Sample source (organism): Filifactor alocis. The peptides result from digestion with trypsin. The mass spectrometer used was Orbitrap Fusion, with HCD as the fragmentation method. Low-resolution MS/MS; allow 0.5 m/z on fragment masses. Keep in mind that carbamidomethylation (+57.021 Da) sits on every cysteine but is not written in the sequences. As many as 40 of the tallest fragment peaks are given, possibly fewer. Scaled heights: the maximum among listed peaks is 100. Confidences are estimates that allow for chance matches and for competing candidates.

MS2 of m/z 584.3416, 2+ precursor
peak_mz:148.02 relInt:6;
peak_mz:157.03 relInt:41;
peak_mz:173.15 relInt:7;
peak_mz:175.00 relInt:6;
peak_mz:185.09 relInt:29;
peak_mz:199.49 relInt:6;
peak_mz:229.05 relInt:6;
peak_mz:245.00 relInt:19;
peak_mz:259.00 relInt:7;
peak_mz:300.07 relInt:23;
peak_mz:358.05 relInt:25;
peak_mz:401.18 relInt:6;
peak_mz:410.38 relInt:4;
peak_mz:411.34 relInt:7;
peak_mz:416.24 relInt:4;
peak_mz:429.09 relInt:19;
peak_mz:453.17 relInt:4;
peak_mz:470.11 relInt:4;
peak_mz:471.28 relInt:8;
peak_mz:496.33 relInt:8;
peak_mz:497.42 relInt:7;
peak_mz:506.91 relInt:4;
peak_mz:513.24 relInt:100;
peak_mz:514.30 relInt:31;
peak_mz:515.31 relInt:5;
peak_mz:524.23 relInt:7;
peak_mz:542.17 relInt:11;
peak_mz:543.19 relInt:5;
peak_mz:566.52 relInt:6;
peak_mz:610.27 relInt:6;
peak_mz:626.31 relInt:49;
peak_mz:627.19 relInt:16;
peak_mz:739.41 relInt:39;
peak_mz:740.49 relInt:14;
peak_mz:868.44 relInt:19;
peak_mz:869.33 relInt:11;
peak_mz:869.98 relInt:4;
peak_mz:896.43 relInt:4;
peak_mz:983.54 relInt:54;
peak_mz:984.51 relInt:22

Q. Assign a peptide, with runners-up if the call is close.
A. ALDELLPLQR (0.99)

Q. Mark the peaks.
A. 157.03 is a2; 175.00 is y1; 185.09 is b2; 300.07 is b3; 401.18 is a4; 416.24 is y3; 429.09 is b4; 496.33 is y4-NH3; 513.24 is y4; 514.30 is y4 isotope; 524.23 is b5-H2O; 542.17 is b5; 543.19 is b5 isotope; 626.31 is y5; 627.19 is y5 isotope; 739.41 is y6; 740.49 is y6 isotope; 868.44 is y7; 869.33 is y7 isotope; 983.54 is y8; 984.51 is y8 isotope

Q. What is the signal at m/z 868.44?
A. The m/z 868.44 peak is y7, meaning the last 7 residues (ELLPLQR), charge 1+.

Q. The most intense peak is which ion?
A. Ion: y4. m/z: 513.24. Corresponds to the last 4 residues (PLQR), charge 1+.

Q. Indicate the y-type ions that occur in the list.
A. y1, y3, y4, y5, y6, y7 and y8.

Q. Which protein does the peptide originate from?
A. Pyruvate, phosphate dikinase (ppdK, D6GPQ7), residues 589 to 598.